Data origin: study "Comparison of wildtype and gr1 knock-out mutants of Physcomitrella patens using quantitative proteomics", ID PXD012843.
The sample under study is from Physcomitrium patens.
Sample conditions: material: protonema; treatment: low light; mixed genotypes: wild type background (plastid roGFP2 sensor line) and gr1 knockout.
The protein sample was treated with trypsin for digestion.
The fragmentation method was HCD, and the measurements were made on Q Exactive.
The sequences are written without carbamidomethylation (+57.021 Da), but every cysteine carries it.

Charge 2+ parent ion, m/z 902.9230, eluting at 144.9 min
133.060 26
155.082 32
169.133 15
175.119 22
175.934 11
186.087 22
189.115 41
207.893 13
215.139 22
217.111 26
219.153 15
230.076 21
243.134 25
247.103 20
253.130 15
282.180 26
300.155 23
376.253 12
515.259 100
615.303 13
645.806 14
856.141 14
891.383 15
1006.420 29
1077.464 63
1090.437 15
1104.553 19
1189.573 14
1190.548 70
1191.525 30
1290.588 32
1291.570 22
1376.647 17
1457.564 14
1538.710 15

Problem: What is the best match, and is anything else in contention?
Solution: LEGESVLADFNDPAGDR
Match confidence: very high, 99%
Also possible: nothing close

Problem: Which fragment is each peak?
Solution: [(175.119, "y1"), (515.259, "y5"), (1006.420, "y9"), (1077.464, "y10"), (1190.548, "y11"), (1376.647, "y13"), (243.134, "b2"), (300.155, "b3"), (615.303, "b6"), (1290.588, "b12"), (215.139, "a2"), (230.076, "internal ND")]

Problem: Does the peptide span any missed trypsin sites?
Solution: None.